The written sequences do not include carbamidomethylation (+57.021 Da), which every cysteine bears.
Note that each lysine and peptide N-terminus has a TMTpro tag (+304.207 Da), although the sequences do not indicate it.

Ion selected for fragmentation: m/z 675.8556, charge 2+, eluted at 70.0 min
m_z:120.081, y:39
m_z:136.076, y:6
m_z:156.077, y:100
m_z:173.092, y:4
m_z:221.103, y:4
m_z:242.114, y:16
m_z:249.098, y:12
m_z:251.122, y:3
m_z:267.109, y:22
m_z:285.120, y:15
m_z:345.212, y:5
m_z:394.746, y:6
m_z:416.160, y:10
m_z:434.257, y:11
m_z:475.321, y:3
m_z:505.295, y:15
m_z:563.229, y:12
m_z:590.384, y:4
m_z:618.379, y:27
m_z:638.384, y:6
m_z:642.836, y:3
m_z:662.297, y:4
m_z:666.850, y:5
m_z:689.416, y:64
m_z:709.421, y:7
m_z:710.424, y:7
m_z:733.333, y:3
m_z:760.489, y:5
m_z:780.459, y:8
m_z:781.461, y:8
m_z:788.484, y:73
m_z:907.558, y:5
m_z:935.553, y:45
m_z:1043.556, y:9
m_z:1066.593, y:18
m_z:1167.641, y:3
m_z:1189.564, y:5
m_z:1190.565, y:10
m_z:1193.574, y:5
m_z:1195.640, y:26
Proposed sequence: EAIAVFMEH, probability 99%
Modified residues: only the fixed ones
Chemical formula: C55[13C]7H96N12[15N]2O17S
Theoretical neutral mass: 1349.6974 Da
Mass error: -0.6 ppm
Bond coverage: 8 of 8
Measured neutral mass: 1349.697 Da
Specificity: one end was not made by the enzyme
Stretches of unproven order: none
Peaks accounted for:
* 120.081 = imm F
* 156.077 = y1
* 267.109 = y2-18
* 285.120 = y2
* 416.160 = y3
* 434.257 = b1
* 505.295 = b2
* 563.229 = y4
* 590.384 = a3
* 618.379 = b3
* 662.297 = y5
* 666.850 = p-18^2+
* 689.416 = b4
* 733.333 = y6
* 760.489 = a5
* 788.484 = b5
* 907.558 = a6
* 935.553 = b6
* 1066.593 = b7
* 1167.641 = a8
* 1195.640 = b8

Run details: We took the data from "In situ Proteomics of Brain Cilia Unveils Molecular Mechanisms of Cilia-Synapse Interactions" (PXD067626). This sample is of Mus musculus origin. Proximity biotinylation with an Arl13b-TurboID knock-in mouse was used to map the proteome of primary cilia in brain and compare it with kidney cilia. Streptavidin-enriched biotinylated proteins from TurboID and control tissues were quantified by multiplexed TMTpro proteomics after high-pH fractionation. Enzyme used for proteolysis: trypsin. Fragmentation mode: HCD.